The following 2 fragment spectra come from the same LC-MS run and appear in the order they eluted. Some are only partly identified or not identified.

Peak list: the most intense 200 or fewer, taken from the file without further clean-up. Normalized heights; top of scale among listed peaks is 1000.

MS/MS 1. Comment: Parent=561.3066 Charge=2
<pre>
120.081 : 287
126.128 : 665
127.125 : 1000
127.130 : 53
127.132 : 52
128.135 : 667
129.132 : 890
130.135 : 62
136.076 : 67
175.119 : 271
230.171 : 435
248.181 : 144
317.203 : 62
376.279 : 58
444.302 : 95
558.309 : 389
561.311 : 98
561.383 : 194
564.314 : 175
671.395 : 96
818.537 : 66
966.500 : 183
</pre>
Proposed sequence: none found

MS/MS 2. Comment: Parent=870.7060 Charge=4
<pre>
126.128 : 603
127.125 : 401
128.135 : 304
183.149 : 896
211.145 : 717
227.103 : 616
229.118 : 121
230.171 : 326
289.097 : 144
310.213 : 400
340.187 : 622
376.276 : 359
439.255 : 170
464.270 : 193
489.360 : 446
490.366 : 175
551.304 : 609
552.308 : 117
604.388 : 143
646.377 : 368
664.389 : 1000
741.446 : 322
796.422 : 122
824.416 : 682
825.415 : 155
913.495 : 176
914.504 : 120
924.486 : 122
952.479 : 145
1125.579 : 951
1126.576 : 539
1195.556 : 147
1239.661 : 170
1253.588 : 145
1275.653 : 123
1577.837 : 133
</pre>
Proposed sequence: unknown
Seems to contain ions of: (tmt)-YASIC(cam)QQNGLVPIVEPEILPDGDHDLK(tmt), charge 4, m/z 870.46; its peaks: y(1) 376.276, b(2) 464.270, y(2) 489.360, b(3) 551.304, y(3) 604.388, b(4) 664.389, y(4) 741.446, b(5) 824.416, y(6) 913.495, b(6) 952.479, y(8) 1125.579, y(12) 1577.837

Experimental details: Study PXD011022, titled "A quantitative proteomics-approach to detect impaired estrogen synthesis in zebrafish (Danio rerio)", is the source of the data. Material from Danio rerio was analysed. Sample details: material: liver; time: 21 days exposure. Digestion: trypsin. Source instrument: Q Exactive.